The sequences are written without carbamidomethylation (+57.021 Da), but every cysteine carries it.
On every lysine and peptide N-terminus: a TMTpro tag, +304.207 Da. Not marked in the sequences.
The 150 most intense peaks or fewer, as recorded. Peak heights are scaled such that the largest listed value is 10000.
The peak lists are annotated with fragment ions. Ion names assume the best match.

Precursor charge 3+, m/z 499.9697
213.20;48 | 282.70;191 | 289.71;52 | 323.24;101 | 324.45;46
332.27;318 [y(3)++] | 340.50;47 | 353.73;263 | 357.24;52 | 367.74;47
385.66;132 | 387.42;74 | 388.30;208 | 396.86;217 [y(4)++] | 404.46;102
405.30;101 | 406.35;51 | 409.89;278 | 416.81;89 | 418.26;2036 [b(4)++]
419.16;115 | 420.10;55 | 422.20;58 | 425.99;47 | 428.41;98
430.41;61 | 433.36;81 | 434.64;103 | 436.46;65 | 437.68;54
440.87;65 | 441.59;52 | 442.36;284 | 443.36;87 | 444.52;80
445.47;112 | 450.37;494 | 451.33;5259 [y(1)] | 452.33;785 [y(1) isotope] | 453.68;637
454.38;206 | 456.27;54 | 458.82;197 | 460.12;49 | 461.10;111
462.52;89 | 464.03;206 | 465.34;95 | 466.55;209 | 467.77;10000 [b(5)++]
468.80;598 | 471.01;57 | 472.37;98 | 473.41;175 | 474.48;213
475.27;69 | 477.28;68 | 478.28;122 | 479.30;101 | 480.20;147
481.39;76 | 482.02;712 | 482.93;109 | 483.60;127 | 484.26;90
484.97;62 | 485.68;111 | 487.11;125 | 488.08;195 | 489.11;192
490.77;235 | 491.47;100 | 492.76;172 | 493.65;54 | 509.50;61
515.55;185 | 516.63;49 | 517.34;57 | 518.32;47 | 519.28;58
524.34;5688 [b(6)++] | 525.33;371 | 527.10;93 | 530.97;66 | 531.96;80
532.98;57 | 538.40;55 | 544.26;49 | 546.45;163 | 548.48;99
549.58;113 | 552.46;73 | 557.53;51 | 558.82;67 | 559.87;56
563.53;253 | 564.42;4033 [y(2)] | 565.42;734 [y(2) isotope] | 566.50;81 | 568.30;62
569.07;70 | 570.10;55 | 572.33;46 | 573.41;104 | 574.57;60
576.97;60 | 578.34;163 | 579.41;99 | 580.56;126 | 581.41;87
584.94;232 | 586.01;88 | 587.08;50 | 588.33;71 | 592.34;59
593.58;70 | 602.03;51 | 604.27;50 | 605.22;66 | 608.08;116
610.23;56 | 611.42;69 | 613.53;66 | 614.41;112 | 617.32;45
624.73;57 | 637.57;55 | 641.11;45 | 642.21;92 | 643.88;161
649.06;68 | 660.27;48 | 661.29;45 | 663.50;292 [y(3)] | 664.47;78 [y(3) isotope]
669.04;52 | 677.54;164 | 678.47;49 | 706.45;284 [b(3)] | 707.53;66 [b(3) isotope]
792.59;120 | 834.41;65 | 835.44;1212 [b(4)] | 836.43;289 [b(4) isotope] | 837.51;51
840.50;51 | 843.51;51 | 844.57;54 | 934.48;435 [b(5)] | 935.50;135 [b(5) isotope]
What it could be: {"CLQEVLK": "95%"}
Elemental formula: C54[13C]14H118N12[15N]4O18S
Theoretical neutral mass: 1496.8882 Da
Mass error: -0.6 ppm
Cleavages seen: 4 of 6
Observed mass: 1496.887 Da
Order not shown by the fragments: C1-Q3

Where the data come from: The biological material was derived from Homo sapiens. Recorded for this sample: material: retina (macular punch inferior to fovea); mixed in multiplex: post-mortem interval 12 h and 18 h, 7 donors; fraction: high pH fraction 28% acetonitrile. The proteins underwent trypsin digestion. The spectra come from Orbitrap Eclipse, and fragmentation was by CID. Fragment tolerance: 0.5 m/z.